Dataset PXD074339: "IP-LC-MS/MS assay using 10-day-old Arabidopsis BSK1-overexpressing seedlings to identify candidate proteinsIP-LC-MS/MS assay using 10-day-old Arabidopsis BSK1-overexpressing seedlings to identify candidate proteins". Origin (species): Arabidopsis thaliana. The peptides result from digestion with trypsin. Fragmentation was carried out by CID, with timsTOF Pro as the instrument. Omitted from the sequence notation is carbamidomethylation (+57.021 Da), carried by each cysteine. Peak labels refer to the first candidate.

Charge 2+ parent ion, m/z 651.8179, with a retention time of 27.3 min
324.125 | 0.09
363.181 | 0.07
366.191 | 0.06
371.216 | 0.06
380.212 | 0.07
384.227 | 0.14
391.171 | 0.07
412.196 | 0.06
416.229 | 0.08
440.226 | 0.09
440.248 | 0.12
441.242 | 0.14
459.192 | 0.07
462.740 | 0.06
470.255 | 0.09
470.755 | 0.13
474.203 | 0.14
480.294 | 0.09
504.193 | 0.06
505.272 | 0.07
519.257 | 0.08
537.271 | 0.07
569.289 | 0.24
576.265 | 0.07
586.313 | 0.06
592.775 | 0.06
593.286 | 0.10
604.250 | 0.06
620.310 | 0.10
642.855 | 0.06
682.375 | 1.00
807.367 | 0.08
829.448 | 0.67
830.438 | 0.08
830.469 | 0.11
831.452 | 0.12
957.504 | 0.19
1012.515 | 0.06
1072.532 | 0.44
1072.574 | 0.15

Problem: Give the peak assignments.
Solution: 440.248 [y4]; 569.289 [y5 +E]; 682.375 [y6 +I]; 829.448 [y7 +F]; 957.504 [y8 +Q]; 1072.532 [y9 +D]; 586.313 [y10^2 +V]; 474.203 [b4]; 366.191 [y3-NH3]; 470.255 [y8-H2O^2]; 604.250 [b5-NH3]

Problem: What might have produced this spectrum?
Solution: MVDQFIEGHAR (confident, 99%)